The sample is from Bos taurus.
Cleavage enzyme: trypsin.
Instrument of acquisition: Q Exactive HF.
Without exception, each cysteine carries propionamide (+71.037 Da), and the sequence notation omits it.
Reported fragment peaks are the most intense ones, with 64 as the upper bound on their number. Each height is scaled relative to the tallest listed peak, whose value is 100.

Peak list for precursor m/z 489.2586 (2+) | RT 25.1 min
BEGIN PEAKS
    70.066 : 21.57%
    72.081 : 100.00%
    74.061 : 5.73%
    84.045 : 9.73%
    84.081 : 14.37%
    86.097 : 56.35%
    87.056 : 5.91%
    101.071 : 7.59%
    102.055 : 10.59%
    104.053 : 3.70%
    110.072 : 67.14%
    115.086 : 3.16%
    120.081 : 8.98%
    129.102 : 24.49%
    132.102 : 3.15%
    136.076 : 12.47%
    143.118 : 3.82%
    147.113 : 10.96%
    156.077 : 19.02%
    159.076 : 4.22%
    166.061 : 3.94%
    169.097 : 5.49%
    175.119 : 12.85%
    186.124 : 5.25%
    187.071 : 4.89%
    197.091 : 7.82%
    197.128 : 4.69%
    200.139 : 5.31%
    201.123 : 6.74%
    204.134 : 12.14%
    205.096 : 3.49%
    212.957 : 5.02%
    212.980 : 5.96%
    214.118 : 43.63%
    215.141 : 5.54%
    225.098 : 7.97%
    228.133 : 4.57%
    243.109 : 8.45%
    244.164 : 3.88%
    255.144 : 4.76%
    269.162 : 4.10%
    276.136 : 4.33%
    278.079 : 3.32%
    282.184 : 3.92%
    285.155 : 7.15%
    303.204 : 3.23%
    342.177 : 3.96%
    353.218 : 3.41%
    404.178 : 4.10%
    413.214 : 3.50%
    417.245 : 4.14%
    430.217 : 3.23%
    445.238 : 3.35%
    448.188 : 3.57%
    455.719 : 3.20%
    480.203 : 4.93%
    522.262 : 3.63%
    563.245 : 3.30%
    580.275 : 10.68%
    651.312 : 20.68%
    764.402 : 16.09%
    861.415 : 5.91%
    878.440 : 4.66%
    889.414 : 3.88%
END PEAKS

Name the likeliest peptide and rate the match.
VNLAM(diox)NVGK
Match probability: 0.90

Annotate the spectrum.
72.081,imm. V
86.097,imm. L/I
214.118,b2
129.102,y1-H2O
651.312,y6
764.402,y7
84.081,imm. K-NH3
204.134,y2
147.113,y1
580.275,y5
197.091,b2-NH3
861.415,y8-NH3
87.056,imm. N
200.139,NL-CO internal
186.124,a2
878.440,y8
228.133,NL internal
417.245,y4
104.053,imm. M
448.188,AM(diox)NV internal
278.079,M(diox)N internal
563.245,y5-NH3
303.204,y3

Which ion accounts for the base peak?
mz=72.081; ion=imm. V; description=the immonium ion of valine